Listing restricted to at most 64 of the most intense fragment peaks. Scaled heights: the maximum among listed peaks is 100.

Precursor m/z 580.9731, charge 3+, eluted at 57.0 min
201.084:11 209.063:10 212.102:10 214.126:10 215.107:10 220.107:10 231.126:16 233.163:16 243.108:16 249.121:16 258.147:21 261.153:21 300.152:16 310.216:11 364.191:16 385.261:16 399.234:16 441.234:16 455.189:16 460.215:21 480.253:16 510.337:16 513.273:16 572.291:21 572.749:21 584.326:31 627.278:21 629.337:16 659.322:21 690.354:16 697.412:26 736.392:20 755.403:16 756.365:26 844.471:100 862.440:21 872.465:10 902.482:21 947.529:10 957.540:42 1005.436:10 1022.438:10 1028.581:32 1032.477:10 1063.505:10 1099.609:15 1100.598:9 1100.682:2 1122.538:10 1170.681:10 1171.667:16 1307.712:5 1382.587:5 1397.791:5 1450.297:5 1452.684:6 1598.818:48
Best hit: AAGAGNEAAALFLATHGAK (99%)
Mods: none
Elemental formula: C76H121N23O24
Calculated monoisotopic mass: 1739.8955 Da
Bonds covered: 9 of 18
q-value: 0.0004
Precursor neutral mass: 1739.897 Da
Peak assignments: int. AGN = 243.108 | y(3)-NH3 = 258.147 | y(5) = 513.273 | y(6) = 584.326 | y(7) = 697.412 | y(8) = 844.471 | y(9) = 957.540 | y(10) = 1028.581 | y(11) = 1099.609 | y(12) = 1170.681 | y(17) = 1598.818

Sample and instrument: The sample was prepared from Oncorhynchus mykiss. Conditions of this sample: material: posterior intestinal mucosa; treatment: Yersinia ruckeri biotype 1 (CSF007-82) bath exposure; time: 3 days post exposure; extract: FASP tryptic digest. Digestion was done with trypsin. Spectrometer: TripleTOF 5600.